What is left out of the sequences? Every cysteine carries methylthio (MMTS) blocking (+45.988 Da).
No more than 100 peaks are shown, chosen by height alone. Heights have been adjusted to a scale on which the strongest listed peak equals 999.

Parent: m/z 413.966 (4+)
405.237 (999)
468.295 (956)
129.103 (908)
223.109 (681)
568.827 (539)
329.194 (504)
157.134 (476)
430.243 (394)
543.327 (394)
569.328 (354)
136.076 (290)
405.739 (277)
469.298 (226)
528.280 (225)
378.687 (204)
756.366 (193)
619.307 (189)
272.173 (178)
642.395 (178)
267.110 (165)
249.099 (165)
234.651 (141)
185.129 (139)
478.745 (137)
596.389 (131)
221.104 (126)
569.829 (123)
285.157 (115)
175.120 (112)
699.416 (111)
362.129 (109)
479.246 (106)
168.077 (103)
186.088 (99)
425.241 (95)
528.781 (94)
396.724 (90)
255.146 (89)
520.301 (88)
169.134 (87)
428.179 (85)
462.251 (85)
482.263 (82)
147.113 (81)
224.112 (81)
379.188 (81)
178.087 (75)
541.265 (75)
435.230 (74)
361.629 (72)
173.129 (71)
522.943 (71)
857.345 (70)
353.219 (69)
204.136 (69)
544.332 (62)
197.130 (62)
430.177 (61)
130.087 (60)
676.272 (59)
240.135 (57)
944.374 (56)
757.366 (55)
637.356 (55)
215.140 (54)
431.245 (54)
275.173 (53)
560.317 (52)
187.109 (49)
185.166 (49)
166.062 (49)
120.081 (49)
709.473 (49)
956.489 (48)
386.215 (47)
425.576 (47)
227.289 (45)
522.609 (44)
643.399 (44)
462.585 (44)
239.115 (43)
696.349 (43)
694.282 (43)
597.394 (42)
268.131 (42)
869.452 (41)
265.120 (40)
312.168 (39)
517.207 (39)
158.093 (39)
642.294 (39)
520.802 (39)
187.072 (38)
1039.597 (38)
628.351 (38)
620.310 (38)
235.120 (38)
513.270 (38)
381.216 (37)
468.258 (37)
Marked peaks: y1 (175.120), y2 (272.173), y4 (468.295), y4^2 (234.651), y5 (596.389), y6 (709.473), y9 (1039.597), y9^2 (520.301), y10^2 (568.827), y11^2 (637.356), y11^3 (425.241), y12^3 (468.258), y13^3 (522.609), b4 (517.207), b8 (944.374), y1-NH3 (158.093), y2-NH3 (255.146), y10-NH3^2 (560.317), y11-H2O^2 (628.351), a2 (223.109), int. PSNE (428.179), int. YEH (430.177), int. PSNEL (541.265), immonium Y (136.076), a2 isotope (224.112), y11^3 isotope (425.576), y4 isotope (469.298), y9^2 isotope (520.802), y13^3 isotope (522.943), y10^2 isotope (569.328), y10^2 2nd isotope (569.829), y5 isotope (597.394)
Interpretation: SYEHPSNELKPVPR [0.99]
Modifications: none; Formula: C73H113N21O23; Monoisotopic mass: 1651.8318 Da; Matched intensity: 36%; Backbone bonds with an ion: 10 of 13; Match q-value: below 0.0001; Protein match: Aluminum induced protein with YGL and LRDR motifs (At3g22850, Q9LIL3); Location: 199-212; Protein's organism: Arabidopsis thaliana

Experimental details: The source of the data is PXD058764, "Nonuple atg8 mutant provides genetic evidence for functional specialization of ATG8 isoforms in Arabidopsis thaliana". Sample: Arabidopsis thaliana. Sample conditions: strain: Col-0; material: seedlings, 7-day-old; extract: streptavidin pull-down of biotinylated proteins, on-bead trypsin digest. Enzyme: trypsin. The measurements used Orbitrap Exploris 480 as the mass spectrometer and HCD for fragmentation.